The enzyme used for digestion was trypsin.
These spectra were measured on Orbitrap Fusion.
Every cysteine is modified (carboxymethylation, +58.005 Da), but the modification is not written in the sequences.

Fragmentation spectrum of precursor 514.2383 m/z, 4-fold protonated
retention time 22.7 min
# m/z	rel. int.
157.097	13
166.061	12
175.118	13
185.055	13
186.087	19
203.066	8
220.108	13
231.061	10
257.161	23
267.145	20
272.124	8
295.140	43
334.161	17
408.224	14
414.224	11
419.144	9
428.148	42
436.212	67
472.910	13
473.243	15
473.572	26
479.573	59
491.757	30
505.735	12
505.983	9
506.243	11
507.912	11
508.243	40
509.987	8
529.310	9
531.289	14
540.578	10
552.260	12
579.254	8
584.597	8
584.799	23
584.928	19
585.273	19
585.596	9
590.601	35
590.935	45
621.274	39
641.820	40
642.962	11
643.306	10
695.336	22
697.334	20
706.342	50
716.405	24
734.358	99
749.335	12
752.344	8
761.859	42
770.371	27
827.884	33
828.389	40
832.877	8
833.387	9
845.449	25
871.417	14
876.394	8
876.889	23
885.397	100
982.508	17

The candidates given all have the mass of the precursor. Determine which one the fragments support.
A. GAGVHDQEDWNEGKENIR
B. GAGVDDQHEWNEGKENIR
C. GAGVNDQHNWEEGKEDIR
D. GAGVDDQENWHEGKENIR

Option: D; peptide: GAGVDDQENWHEGKENIR. Matched b and y fragment ions: 8 for A, 11 for B, 5 for C and 15 for D.

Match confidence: 0.99
Matched peaks: int(GV) = 157.097, y1 = 175.118, b3 = 186.087, int(DD-28) = 203.066, int(DD) = 231.061, b4-18 = 267.145, int(GVD) = 272.124, y7-18^2 = 414.224, y8^2 = 491.757, parent-17^4 = 509.987, y4 = 531.289, y13^3 = 552.260, y9^2 = 584.799, y14^3 = 590.601, y14^3 iso1 = 590.935, y10^2 = 641.820, y11-18^2 = 697.334, y11^2 = 706.342, y6 = 716.405, y12-17^2 = 761.859, y12^2 = 770.371, y13^2 = 827.884, y13^2 iso1 = 828.389, y7 = 845.449, y14-18^2 = 876.394, y14-17^2 = 876.889, y14^2 = 885.397, y8 = 982.508